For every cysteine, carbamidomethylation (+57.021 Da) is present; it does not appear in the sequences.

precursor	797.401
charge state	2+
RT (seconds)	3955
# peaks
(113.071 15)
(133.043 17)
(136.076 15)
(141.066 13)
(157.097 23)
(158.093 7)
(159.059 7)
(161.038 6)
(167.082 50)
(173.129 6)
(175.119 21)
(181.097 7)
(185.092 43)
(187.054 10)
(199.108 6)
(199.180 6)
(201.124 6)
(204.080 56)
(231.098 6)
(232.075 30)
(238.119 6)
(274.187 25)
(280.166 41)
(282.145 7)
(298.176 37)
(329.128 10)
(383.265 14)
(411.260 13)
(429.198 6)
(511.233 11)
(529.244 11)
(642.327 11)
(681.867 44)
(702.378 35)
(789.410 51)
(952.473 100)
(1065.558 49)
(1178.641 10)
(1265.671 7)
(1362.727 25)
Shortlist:
1) CAPSLIYSPTTEVR (high)
PTMs: only the fixed ones
Chemical formula: C69H112N18O23S
Calculated monoisotopic mass: 1592.7868 Da
Explained intensity: 90%
Backbone bonds with an ion: 9 of 13
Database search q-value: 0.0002
Protein match: EGF-like domain containing protein (Bm1972, A0A4E9EYU9)
Location: 70-83
Species: Brugia malayi
Precursor neutral mass: 1592.787 Da
Order not fixed by the main ion series: C1-A2, P9-E12
Fragment ions: {"952.47": "y8", "204.08": "a2", "789.41": "y7", "167.08": "internal PS-H2O", "1065.56": "y9", "681.87": "y12^2", "185.09": "internal PS", "280.17": "internal PSL-H2O", "298.18": "internal PSL", "702.38": "y6", "232.08": "b2", "274.19": "y2", "1362.73": "y12", "157.10": "internal PS-CO", "175.12": "y1", "133.04": "a1", "136.08": "imm. Y", "411.26": "internal PSLI", "529.24": "b5", "642.33": "b6", "511.23": "b5-H2O", "1178.64": "y10", "329.13": "b3", "158.09": "y1-NH3", "181.10": "internal PT-H2O", "1265.67": "y11", "429.20": "internal PTTE", "201.12": "internal SL", "173.13": "internal SL-CO", "199.11": "internal PT", "231.10": "internal TE"}

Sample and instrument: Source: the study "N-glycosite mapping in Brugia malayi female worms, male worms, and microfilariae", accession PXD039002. The sample derives from Brugia malayi. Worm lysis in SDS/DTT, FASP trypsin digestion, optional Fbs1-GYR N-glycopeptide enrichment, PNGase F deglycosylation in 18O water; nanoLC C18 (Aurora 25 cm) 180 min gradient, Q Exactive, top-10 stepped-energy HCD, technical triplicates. The sample: material: microfilariae; time: microfilariae; treatment: PNGase F deglycosylation in 18O water; extract: total tryptic peptides (no enrichment). Proteins were cut into peptides with trypsin. MS instrument: Q Exactive | fragmentation: HCD.